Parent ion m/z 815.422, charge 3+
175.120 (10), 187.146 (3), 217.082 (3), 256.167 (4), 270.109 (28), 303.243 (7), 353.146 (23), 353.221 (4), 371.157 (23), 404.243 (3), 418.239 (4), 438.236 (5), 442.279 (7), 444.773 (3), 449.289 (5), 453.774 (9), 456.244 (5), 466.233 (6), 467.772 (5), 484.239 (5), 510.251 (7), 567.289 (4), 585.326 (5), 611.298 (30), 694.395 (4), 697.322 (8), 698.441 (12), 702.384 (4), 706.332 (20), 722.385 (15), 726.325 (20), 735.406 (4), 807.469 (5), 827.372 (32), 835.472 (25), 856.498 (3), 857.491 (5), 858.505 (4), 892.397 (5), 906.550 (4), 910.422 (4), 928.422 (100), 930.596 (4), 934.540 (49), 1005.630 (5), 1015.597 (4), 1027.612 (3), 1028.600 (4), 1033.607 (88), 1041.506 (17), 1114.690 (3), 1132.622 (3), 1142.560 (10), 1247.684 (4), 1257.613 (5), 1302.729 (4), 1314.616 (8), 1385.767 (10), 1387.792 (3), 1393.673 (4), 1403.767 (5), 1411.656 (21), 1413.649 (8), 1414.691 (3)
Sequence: DTK(prop)K(prop)HLVVPGDTITTDTGFMR (very likely)
Elemental formula: C107H174N28O35S | Intensity explained: 75% | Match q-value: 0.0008 | From protein: Exosome complex component RRP4 (EXOSC2, Q13868) | Observed mass: 2443.244 Da
Fragment ions:
y1 175.12
b2 217.08
int(PGD) 270.11
int(VVPG) 353.22
int(PGDT) 371.16
b6^2 418.24
int(HLVV) 449.29
b7^2 467.77
int(PGDTI) 484.24
y4 510.25
b4 585.33
y5 611.30
a5 694.40
y13-H2O^2 697.32
b12^2 702.38
y13^2 706.33
b5 722.39
y6 726.33
a6 807.47
y7 827.37
b6 835.47
a7 906.55
y8 928.42
b7 934.54
b8-H2O 1015.60
b8 1033.61
y9 1041.51
y10 1142.56
b12 1403.77
y13 1411.66

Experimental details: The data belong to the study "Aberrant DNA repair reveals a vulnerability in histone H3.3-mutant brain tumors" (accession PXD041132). The sample derives from Homo sapiens. Conditions of this sample: strain: U2OS; material: cells (histone gel bands from total extract). Digested with trypsin. Acquisition: HCD on Q Exactive HF.